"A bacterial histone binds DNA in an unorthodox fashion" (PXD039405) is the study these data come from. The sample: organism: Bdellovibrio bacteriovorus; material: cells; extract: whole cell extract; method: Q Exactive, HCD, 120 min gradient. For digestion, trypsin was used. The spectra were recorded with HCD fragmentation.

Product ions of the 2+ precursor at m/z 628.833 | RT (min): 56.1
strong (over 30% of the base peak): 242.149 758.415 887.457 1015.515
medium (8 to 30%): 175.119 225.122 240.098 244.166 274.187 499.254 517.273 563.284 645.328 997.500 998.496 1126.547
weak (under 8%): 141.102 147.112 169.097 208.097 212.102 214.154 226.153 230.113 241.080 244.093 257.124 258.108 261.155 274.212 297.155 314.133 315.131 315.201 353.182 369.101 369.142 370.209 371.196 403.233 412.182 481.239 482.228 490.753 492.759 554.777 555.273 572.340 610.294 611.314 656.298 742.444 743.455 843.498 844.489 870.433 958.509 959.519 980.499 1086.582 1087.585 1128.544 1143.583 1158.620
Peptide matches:
* IQQELQNEVR, 99%
Modified residues: none | Molecular formula: C52H89N17O19 | Calculated monoisotopic mass: 1255.6521 Da | Bond coverage: 9 of 9 | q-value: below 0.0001 | Measured neutral mass: 1255.651 Da | Residues the ladder does not order: none
Peak identities: 175.119 [y1]; 214.154 [a2]; 225.122 [b2-NH3]; 230.113 [int(QE-CO)]; 240.098 [int(QE-H2O)]; 242.149 [b2]; 244.093 [int(NE)]; 257.124 [int(QQ)]; 258.108 [int(QE)]; 274.187 [y2]; 353.182 [b3-NH3]; 370.209 [b3]; 371.196 [y6-NH3(2+)]; 403.233 [y3]; 481.239 [b4-H2O]; 482.228 [b4-NH3]; 499.254 [b4]; 517.273 [y4]; 563.284 [y9-H2O(2+)]; 645.328 [y5]; 758.415 [y6]; 870.433 [y7-NH3]; 887.457 [y7]; 997.500 [y8-H2O]; 998.496 [y8-NH3]; 1015.515 [y8]; 1126.547 [y9-NH3]; 1143.583 [y9]